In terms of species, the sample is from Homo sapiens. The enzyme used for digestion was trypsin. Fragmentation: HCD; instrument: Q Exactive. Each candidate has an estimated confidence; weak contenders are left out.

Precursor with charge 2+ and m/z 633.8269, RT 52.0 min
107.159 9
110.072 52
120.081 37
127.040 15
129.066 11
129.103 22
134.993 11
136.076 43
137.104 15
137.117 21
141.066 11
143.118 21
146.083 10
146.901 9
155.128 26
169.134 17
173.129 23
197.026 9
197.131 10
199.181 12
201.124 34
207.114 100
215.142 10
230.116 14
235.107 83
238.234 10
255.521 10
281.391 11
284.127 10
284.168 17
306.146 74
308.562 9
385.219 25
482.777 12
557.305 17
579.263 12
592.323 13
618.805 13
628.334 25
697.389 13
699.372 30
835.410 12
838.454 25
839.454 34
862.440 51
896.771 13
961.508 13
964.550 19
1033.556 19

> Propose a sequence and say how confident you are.
SFAVYAATATEK(+8)
P(correct): 0.99

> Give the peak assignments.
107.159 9 unknown
110.072 52 unknown
120.081 37 immonium F
127.040 15 unknown
129.066 11 unknown
129.103 22 unknown
134.993 11 unknown
136.076 43 immonium Y
137.104 15 unknown
137.117 21 y1-18
141.066 11 unknown
143.118 21 unknown
146.083 10 unknown
146.901 9 unknown
155.128 26 y1
169.134 17 unknown
173.129 23 unknown
197.026 9 unknown
197.131 10 unknown
199.181 12 unknown
201.124 34 unknown
207.114 100 a2
215.142 10 unknown
230.116 14 unknown
235.107 83 b2
238.234 10 unknown
255.521 10 unknown
281.391 11 unknown
284.127 10 unknown
284.168 17 y2
306.146 74 b3
308.562 9 unknown
385.219 25 y3
482.777 12 unknown
557.305 17 y5
579.263 12 unknown
592.323 13 unknown
618.805 13 unknown
628.334 25 y6
697.389 13 unknown
699.372 30 y7
835.410 12 unknown
838.454 25 unknown
839.454 34 unknown
862.440 51 y8
896.771 13 unknown
961.508 13 y9
964.550 19 unknown
1033.556 19 unknown

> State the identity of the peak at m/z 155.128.
At m/z 155.128 the ion is y1, which denotes the last residue (K), charge 1+.

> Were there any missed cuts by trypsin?
No site was missed.

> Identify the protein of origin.
Pleckstrin homology domain-containing family F member 2 (PLEKHF2, Q9H8W4), residues 108 to 119.

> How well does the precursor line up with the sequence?
The error is +0.7 ppm relative to the theoretical m/z of 633.8264.